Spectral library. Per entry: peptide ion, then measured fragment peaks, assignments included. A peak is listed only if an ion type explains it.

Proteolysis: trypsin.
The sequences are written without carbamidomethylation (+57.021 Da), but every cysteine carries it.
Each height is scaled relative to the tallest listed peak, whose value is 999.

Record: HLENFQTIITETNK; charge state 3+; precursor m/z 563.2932
101.0712, 50 <imm Q>;
110.0714, 460 <imm H>;
120.0808, 999 <imm F>;
129.1022, 478 <y1-H2O>;
130.0864, 167 <y1-NH3>;
147.1127, 277 <y1>;
187.1438, 157 <internal TI-CO>;
197.1283, 153 <internal TI-H2O>;
213.0869, 53 <internal TE-H2O>;
215.1389, 135 <internal TI>;
223.1547, 155 <a2>;
231.0975, 48 <internal TE>;
251.1499, 384 <b2>;
261.1547, 187 <y2>;
345.1770, 92 <y3-NH3>;
362.1807, 72 <b3-H2O>;
362.2030, 233 <y3>;
380.1934, 49 <b3>;
426.7037, 144 <b7-H2O++>;
491.2457, 118 <y4>;
494.2348, 669 <b4>;
592.2928, 622 <y5>;
613.3055, 96 <a5>;
641.3004, 311 <b5>;
705.3763, 844 <y6>;
769.3557, 171 <b6>;
818.4645, 174 <y7>;
852.3972, 284 <b7-H2O>;
870.4064, 139 <b7>;
919.5051, 241 <y8>;
965.4803, 54 <b8-H2O>;
983.4896, 55 <b8>
Estimated confidence: 0.99